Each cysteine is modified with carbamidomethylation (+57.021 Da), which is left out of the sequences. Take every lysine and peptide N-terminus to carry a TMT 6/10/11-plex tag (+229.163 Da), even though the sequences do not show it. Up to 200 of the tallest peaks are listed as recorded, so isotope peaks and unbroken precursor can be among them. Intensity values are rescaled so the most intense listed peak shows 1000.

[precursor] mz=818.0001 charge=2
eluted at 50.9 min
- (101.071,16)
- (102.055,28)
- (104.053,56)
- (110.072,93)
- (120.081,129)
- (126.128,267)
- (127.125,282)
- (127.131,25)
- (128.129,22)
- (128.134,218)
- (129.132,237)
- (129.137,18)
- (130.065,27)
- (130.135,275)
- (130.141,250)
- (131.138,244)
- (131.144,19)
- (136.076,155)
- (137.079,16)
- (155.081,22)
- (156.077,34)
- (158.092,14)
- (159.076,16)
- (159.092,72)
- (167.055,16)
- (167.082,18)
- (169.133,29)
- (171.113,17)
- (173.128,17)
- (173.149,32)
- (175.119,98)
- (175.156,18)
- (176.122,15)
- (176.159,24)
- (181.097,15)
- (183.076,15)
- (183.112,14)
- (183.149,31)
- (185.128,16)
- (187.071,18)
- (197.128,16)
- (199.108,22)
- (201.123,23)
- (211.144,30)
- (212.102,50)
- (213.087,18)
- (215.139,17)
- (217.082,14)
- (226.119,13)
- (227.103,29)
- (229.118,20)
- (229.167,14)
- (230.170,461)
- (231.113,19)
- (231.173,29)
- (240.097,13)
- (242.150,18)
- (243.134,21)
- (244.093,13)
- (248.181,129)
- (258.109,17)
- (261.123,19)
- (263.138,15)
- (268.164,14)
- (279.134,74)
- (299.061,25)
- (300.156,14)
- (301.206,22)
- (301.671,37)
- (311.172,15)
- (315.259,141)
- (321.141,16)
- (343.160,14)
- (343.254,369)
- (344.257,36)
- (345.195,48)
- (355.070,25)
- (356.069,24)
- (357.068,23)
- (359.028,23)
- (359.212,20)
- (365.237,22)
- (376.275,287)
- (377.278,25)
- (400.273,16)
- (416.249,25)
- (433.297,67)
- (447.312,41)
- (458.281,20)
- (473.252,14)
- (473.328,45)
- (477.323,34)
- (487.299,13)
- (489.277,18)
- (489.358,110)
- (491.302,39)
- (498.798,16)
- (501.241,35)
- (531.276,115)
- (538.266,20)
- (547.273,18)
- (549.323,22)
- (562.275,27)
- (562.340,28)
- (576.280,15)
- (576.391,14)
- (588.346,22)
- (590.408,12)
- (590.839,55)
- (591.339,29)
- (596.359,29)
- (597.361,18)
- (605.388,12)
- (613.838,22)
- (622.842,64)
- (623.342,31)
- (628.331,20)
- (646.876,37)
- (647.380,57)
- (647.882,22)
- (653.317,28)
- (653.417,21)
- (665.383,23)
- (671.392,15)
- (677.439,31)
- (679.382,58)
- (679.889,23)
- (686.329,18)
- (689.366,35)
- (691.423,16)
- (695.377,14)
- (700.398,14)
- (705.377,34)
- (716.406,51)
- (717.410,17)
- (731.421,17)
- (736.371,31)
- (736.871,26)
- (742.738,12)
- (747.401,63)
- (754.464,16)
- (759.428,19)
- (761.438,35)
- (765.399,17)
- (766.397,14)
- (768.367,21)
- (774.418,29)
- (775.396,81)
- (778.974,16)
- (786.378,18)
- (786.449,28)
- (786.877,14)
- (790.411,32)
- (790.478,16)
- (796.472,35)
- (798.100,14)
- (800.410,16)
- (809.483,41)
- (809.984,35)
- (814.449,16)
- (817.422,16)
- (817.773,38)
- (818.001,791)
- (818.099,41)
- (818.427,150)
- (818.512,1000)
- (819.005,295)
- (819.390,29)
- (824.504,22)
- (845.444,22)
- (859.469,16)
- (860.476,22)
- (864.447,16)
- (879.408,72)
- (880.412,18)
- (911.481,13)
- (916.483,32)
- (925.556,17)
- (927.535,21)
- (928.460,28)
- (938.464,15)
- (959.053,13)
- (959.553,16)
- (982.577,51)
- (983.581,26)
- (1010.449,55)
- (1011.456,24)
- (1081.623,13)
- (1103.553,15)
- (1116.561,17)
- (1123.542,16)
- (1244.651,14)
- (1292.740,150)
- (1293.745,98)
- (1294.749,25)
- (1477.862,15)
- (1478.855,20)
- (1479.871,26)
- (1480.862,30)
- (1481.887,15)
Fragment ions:
mz,ion
818.001,parent^2
230.170,cleaved tag
343.254,b1
376.275,y1
127.125,reporter ion
130.135,reporter ion
126.128,reporter ion
130.141,reporter ion
131.138,reporter ion
129.132,reporter ion
128.134,reporter ion
1292.740,y10
315.259,a1
120.081,imm. F
1293.745,y10 isotope
647.380,y10^2 isotope
982.577,y7
809.483,parent-NH3^2
646.876,y10^2
344.257,b1 isotope
809.984,parent-NH3^2 isotope
477.323,y2
677.439,y4
231.173,cleaved tag isotope
983.581,y7 isotope
377.278,y1 isotope
1294.749,y10 2nd isotope
127.131,reporter ion
824.504,y5
647.882,y10^2 2nd isotope
128.129,reporter ion
653.417,b4
131.144,reporter ion
129.137,reporter ion
925.556,y6
311.172,internal PNV
590.408,y3
Putative IDs:
1. LPNVGTFSLTK, secure
Modifications: only the fixed ones; Matched intensity: 45%; Bonds covered: 8 of 10; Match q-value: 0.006; Order not fixed by the main ion series: P2-V4

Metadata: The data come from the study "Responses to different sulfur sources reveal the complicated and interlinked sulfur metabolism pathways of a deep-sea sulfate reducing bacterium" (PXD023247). Sample from Oceanidesulfovibrio marinus. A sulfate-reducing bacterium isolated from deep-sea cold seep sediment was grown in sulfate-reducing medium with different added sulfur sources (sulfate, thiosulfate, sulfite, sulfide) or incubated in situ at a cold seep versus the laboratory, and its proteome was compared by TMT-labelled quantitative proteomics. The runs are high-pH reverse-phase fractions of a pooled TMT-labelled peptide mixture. The sample: run type: fraction series; strain: CS1; material: cells. Proteolytic enzyme: trypsin. Which instrument and fragmentation? Q Exactive Plus and HCD.